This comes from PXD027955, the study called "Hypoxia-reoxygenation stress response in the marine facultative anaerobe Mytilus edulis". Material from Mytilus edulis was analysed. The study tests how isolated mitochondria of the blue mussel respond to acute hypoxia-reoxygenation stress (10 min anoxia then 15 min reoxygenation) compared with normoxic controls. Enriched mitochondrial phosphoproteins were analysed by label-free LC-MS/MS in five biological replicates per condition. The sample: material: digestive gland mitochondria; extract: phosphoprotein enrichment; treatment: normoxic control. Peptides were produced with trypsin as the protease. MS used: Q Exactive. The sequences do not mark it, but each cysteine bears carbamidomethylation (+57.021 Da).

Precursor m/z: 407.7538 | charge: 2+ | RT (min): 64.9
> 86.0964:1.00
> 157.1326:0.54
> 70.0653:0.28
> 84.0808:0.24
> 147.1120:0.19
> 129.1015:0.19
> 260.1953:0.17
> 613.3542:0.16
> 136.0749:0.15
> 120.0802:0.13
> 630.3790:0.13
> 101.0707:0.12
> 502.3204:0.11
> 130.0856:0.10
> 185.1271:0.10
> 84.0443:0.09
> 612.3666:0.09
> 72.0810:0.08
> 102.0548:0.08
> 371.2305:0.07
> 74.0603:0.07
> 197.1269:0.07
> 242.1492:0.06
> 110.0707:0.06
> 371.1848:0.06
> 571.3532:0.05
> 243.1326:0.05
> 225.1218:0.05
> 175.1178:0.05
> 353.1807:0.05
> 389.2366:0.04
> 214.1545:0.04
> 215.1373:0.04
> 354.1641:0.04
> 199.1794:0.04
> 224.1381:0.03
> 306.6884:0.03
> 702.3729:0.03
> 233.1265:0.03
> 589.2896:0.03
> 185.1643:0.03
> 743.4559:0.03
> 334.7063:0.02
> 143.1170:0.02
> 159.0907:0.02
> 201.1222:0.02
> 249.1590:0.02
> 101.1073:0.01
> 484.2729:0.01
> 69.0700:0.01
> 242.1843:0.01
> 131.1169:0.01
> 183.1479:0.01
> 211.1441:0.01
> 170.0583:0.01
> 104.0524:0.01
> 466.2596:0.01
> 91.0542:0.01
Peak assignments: 84.04 imm(E-18) | 84.08 imm(K-17) | 86.10 imm(L/I) | 101.07 imm(Q) | 101.11 imm(K) | 102.05 imm(E) | 129.10 y1-18 | 130.09 y1-17 | 147.11 y1 | 157.13 a2 | 185.13 b2 | 214.15 int. LQ-28 | 215.14 int. LE-28 | 225.12 int. LE-18 | 242.15 int. LQ | 242.18 y2-18 | 243.13 int. LE | 260.20 y2 | 306.69 y5-18^2+ | 371.23 y3-18 | 389.24 y3 | 484.27 int. LQLE | 502.32 y4 | 612.37 y5-18 | 613.35 y5-17 | 630.38 y5 | 743.46 y6
Best match: ALQLELK [0.99]
Calculated mass: 813.4960 Da
Explained intensity: 73%
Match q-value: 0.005
From protein: UBE2R (MEDL_13984, A0A8S3QU54)
Organism: Mytilus edulis
Neutral mass: 813.493 Da